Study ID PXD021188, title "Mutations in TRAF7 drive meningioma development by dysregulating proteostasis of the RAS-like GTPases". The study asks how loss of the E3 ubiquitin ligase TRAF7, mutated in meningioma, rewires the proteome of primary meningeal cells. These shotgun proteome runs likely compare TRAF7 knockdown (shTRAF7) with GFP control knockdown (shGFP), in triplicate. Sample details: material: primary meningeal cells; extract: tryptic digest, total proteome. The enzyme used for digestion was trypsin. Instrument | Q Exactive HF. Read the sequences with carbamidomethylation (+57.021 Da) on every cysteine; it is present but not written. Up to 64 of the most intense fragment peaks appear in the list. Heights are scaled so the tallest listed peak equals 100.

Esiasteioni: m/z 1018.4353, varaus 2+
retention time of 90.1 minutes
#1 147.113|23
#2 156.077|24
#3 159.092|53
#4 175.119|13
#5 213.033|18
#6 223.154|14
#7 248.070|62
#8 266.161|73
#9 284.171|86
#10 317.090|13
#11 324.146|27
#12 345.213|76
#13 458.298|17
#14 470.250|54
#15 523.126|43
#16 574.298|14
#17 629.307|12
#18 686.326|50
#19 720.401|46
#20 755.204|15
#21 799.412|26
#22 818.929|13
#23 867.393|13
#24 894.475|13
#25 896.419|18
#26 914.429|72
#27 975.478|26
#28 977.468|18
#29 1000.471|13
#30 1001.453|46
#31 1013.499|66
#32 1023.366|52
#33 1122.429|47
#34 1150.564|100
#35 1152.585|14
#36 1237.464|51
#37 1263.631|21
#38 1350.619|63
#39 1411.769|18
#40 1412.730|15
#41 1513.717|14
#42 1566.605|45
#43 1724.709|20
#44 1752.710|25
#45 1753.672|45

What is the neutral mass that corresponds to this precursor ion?
2034.856 Da, the result of (m/z minus 1.00728) times 2.

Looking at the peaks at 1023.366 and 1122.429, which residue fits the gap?
A residue mass of 99.068, that of valine (V), matches the observed gap of 99.063.

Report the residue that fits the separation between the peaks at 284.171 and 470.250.
With a residue mass of 186.079, tryptophan (W) matches the gap of 186.079.

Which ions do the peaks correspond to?
y1 (147.113), imm W (159.092), b2 (248.070), y2-H2O (266.161), y2 (284.171), int(WH) (324.146), y3 (470.250), b4 (523.126), y5 (686.326), b6-H2O (755.204), y6 (799.412), y7-H2O (896.419), y7 (914.429), y8 (1013.499), b8 (1023.366), b9 (1122.429), y9 (1150.564), b10 (1237.464), y10 (1263.631), y12 (1513.717), b13 (1566.605), a14 (1724.709), b14 (1752.710)

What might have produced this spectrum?
SCCDYSLHVDISEWHK
How sure: confident

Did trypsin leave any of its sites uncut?
No missed sites.

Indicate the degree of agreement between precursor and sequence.
Referenced to the computed m/z of 1018.4355, the error is -0.2 ppm.